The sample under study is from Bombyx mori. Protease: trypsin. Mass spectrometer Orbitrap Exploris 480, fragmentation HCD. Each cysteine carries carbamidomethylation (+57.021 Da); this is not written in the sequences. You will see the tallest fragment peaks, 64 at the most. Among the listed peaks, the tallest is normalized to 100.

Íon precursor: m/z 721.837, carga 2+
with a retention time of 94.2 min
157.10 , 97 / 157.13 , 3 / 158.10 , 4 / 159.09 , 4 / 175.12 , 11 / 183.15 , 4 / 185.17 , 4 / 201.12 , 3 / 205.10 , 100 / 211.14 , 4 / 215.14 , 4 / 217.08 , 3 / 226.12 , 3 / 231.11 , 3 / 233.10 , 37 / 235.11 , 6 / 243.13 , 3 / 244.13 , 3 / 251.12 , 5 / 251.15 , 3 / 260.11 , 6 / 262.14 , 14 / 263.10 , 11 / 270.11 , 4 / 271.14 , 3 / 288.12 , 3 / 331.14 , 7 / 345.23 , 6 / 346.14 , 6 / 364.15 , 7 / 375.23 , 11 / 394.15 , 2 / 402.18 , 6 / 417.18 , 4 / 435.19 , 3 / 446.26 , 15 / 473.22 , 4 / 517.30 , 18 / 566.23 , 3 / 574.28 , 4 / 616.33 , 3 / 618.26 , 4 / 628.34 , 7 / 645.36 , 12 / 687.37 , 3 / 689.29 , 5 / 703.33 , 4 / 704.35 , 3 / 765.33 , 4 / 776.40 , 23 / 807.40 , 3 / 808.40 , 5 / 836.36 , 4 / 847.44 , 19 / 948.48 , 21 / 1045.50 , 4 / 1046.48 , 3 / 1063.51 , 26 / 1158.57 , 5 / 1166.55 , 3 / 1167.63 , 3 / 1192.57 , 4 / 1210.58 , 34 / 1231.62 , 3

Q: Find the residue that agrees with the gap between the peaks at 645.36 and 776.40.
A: The gap amounts to 131.04; the matching residue is methionine (M) at residue mass 131.04.

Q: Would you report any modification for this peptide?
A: No modifications to list.

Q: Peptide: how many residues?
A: Length: 13 residues.

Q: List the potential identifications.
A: TMFDTAMQAALDK
Estimated probability: 0.99

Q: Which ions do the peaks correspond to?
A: a2+ (205.10) | int DT (217.08) | b2+ (233.10) | int FD-CO (235.11) | y2-H2O+ (244.13) | int MQ (260.11) | y2+ (262.14) | int FD (263.10) | int DTA-H2O (270.11) | int QAA (271.14) | int DTA (288.12) | int AMQ (331.14) | int FDT-H2O (346.14) | int FDT (364.15) | y3+ (375.23) | int MFD (394.15) | int AMQA (402.18) | int FDTA (435.19) | y4+ (446.26) | y5+ (517.30) | y6-NH3+ (628.34) | y6+ (645.36) | y7+ (776.40) | y8+ (847.44) | y9+ (948.48) | y10-H2O+ (1045.50) | y10-NH3+ (1046.48) | y10+ (1063.51) | y11-H2O+ (1192.57) | y11+ (1210.58)